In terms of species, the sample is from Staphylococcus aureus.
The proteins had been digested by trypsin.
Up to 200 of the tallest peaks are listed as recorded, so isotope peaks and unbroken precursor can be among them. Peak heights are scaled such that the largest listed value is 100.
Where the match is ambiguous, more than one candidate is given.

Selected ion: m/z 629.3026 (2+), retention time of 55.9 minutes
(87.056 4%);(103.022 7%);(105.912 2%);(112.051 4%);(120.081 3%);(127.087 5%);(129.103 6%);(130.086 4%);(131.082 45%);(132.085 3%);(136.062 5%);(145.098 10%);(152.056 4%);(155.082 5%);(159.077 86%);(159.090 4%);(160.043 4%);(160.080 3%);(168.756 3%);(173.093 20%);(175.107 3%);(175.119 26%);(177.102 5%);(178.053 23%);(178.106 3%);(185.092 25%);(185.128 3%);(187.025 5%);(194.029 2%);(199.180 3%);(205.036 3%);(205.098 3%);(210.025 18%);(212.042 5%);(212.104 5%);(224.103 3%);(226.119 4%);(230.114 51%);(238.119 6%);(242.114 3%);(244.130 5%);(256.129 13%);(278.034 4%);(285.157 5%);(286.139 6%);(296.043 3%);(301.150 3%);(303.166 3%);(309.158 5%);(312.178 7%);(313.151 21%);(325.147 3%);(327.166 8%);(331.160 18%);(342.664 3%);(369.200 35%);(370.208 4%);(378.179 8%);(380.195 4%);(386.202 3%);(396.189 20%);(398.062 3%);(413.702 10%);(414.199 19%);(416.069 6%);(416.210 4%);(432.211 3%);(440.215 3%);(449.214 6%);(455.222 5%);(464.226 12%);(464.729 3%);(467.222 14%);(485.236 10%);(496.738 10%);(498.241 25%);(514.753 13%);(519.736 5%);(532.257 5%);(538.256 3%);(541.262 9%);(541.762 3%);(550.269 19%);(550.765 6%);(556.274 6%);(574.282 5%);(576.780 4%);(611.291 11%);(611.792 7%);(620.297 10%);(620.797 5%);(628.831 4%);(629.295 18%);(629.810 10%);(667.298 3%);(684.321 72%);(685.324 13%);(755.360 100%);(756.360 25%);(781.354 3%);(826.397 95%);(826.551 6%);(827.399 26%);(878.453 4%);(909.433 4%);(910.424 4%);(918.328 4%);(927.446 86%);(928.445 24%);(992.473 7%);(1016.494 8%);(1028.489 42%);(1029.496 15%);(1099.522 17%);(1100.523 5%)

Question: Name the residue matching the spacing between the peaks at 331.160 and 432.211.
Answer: Here the gap is 101.051, a match for threonine (T) with its residue mass of 101.048.

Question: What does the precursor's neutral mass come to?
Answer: Taking the proton mass 1.00728 off the m/z and then multiplying by 2 gives 1256.591 Da.

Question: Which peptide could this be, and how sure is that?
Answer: SAATTAAWEGHR
Conf.: very high, 99%

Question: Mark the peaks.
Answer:
| m/z | ion |
|---|---|
| 131.082 | a2+ |
| 132.085 | a2+ iso1 |
| 145.098 | AT-CO internal |
| 155.082 | AT-H2O internal |
| 159.077 | b2+ |
| 159.090 | W immonium |
| 160.080 | b2+ iso1 |
| 173.093 | AT internal |
| 175.119 | y1+ |
| 212.104 | b3-H2O+ |
| 226.119 | AAT-H2O internal |
| 230.114 | b3+ |
| 244.130 | AAT internal |
| 303.166 | a4+ |
| 312.178 | y2+ |
| 313.151 | b4-H2O+ |
| 331.160 | b4+ |
| 369.200 | y3+ |
| 378.179 | y6++ |
| 413.702 | y7++ |
| 414.199 | b5-H2O+ |
| 432.211 | b5+ |
| 455.222 | y8-H2O++ |
| 464.226 | y8++ |
| 464.729 | y8++ iso1 |
| 485.236 | b6-H2O+ |
| 498.241 | y4+ |
| 514.753 | y9++ |
| 541.262 | y10-H2O++ |
| 541.762 | y10-H2O++ iso1 |
| 550.269 | y10++ |
| 556.274 | b7-H2O+ |
| 574.282 | b7+ |
| 576.780 | y11-H2O++ |
| 620.297 | precursor-H2O++ |
| 620.797 | precursor-H2O++ iso1 |
| 667.298 | y5-NH3+ |
| 684.321 | y5+ |
| 685.324 | y5+ iso1 |
| 755.360 | y6+ |
| 756.360 | y6+ iso1 |
| 826.397 | y7+ |
| 827.399 | y7+ iso1 |
| 909.433 | y8-H2O+ |
| 910.424 | y8-NH3+ |
| 927.446 | y8+ |
| 928.445 | y8+ iso1 |
| 1028.489 | y9+ |
| 1029.496 | y9+ iso1 |
| 1099.522 | y10+ |
| 1100.523 | y10+ iso1 |

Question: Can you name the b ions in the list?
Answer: b2, b3, b4, b5 and b7.

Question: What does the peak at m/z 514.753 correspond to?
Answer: Ion: y9++. m/z: 514.753. Corresponds to the last 9 residues (TTAAWEGHR), charge 2+.